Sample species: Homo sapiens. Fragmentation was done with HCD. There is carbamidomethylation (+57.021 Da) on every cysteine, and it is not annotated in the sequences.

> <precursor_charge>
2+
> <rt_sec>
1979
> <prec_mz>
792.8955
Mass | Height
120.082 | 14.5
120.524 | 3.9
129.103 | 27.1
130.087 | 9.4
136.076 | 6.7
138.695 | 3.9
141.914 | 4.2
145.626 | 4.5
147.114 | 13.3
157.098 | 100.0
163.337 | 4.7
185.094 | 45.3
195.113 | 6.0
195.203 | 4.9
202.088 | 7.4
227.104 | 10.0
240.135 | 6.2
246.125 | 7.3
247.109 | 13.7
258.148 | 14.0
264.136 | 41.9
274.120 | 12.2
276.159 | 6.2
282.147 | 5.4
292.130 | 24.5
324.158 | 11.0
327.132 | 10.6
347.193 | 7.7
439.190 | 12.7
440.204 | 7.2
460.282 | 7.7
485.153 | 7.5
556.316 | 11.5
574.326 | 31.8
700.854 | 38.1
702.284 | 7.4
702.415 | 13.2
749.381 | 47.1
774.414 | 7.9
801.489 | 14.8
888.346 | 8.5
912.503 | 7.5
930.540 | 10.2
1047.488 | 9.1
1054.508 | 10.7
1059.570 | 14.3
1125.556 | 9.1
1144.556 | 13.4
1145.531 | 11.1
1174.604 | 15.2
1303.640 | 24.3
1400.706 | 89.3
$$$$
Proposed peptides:
* SPPEDEEVKNLAEK (prob. 99%)
Modifications: none
Elemental formula: C67H109N17O27
Theoretical neutral mass: 1583.7679 Da
Protein match: SURP and G-patch domain-containing protein 1 (SUGP1, Q8IWZ8)
Position in protein: 256-269
Taxon: Homo sapiens
Neutral mass: 1583.776 Da
Order taken from the database: none
Marked peaks:
  157.098 a2
  1400.706 y12
  749.381 y13^2+
  185.094 b2
  264.136 b3-H2O
  700.854 y12^2+
  574.326 y5
  129.103 y1-H2O
  1303.640 y11
  1174.604 y10
  801.489 y7
  1059.570 y9
  258.148 y2-H2O
  147.114 y1
  702.415 y6
  556.316 y5-H2O
  324.158 PPE internal
  930.540 y8
  227.104 PE internal
  130.087 y1-NH3
  460.282 y4
  347.193 y3
  276.159 y2
  195.113 PP internal
  282.147 b3